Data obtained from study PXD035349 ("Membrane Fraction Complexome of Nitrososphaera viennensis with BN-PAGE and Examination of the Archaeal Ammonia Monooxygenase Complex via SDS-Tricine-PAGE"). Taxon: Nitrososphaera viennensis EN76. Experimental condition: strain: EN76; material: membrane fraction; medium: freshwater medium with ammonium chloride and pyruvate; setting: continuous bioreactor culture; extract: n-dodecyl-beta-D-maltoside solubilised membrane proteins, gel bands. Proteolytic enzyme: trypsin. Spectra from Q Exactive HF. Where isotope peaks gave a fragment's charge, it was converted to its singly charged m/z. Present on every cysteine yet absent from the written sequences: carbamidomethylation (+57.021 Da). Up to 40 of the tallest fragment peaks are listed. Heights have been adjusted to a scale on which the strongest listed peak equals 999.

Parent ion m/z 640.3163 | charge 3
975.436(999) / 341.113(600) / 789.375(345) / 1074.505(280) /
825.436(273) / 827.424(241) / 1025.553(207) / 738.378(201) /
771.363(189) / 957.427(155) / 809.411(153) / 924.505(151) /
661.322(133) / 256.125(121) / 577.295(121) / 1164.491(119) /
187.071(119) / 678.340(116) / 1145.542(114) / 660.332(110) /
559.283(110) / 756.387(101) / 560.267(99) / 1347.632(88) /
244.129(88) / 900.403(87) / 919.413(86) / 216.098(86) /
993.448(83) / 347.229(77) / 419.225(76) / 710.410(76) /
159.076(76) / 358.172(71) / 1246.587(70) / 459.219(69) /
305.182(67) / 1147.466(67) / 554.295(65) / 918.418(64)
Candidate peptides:
1. SGVNTLTTAVGEE(-h2o)TGTNTGK (confidence 70%)
2. SGVNTLTTAVGEET(-h2o)GTNTGK (confidence 15%)
Too few site-determining ions to place the modification firmly.
From protein: Uncharacterized protein (NVIE_016740, A0A060HS03) | Location: 882-901 | Observed mass: 1917.927 Da
Assigned peaks for the first candidate:
mz,ion
159.076,int TG
187.071,int GE
216.098,int NT
244.129,b3
305.182,y3
358.172,b4
419.225,y4
459.219,b5
554.295,b6-H2O
559.283,y6-H2O
560.267,y6-NH3
577.295,y6
660.332,y7-H2O
661.322,y7-NH3
678.340,y7
756.387,b8-H2O
771.363,y8-H2O
789.375,y8
827.424,b9-H2O
900.403,y9-H2O
918.418,y9
957.427,y10-H2O
975.436,y10
1074.505,y11
1145.542,y12
1246.587,y13
1347.632,y14